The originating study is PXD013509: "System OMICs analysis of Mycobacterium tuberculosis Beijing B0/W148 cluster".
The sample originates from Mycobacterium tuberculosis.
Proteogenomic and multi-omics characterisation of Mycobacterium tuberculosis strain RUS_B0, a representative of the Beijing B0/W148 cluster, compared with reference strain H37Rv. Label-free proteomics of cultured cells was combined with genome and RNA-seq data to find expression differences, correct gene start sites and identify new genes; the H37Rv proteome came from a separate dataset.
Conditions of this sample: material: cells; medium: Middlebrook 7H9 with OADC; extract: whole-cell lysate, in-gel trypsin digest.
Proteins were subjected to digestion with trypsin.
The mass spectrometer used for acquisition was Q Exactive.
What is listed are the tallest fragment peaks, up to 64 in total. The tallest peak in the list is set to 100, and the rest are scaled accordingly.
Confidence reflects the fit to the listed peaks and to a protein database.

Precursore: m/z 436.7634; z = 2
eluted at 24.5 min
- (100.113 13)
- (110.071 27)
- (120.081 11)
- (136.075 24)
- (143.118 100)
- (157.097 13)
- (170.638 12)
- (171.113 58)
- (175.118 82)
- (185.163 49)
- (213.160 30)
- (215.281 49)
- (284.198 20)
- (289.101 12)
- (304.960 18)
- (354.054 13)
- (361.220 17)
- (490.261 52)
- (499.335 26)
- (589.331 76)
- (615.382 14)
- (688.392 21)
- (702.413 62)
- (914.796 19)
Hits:
1. AVLVEVSR [confident]
Modifications: none; Monoisotopic mass: 871.5127 Da; Bonds covered: 5 of 7; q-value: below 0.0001; Protein match: Uncharacterized HTH-type transcriptional regulator Rv1556 (Rv1556, P9WMD1); Neutral mass: 871.512 Da; Stretches of unproven order: A1-V2, V6-S7
Identified fragments:
* 143.118 = a2
* 171.113 = b2
* 175.118 = y1
* 185.163 = int. VL-CO
* 213.160 = int. VL
* 284.198 = b3
* 361.220 = y3
* 490.261 = y4
* 589.331 = y5
* 702.413 = y6